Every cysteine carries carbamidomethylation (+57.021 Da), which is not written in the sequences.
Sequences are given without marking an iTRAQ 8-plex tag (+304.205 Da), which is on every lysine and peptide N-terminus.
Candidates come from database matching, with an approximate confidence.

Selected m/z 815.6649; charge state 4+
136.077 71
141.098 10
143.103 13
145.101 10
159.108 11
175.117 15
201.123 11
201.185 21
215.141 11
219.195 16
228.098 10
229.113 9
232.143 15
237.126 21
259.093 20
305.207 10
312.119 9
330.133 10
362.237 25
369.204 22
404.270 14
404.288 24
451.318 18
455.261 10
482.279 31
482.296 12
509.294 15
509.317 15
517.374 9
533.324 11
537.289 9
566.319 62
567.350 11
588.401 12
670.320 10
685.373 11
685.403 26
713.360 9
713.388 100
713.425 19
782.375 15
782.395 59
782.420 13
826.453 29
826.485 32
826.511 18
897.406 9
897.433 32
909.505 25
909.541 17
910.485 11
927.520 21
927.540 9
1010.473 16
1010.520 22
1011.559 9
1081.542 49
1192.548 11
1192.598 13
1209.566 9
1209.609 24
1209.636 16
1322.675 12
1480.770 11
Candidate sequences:
- GFGFITYSSVEEASSAIQALDGQDLHGR | 99%
Molecular formula: C136[13C]7H219N38[15N]O48
Monoisotopic mass: 3258.6100 Da
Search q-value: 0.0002
Order not shown by the fragments: Y7-S14, S15-A16, G22-D24
Explained peaks: 175.117: y(1) | 232.143: y(2) | 369.204: y(3) | 482.279: y(4) | 782.395: y(7) | 897.406: y(8) | 1010.520: y(9) | 1081.542: y(10) | 1209.609: y(11) | 1322.675: y(12) | 1480.770: y(14) | 362.237: b(1) | 509.294: b(2) | 566.319: b(3) | 713.388: b(4) | 826.485: b(5) | 927.520: b(6) | 1192.548: y(11)-NH3 | 909.505: b(6)-H2O | 685.403: a(4) | 215.141: int. IT | 259.093: int. EE | 312.119: int. EEA-H2O | 330.133: int. EEA | 136.077: imm(Y)

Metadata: Organism(s): Arachis hypogaea. Recorded for this sample: run type: fraction series; material: shell; extract: high-pH reversed-phase peptide fraction; itraq channels: mixed treatment conditions. The peptides come from proteins digested with trypsin. Which instrument? TripleTOF 5600.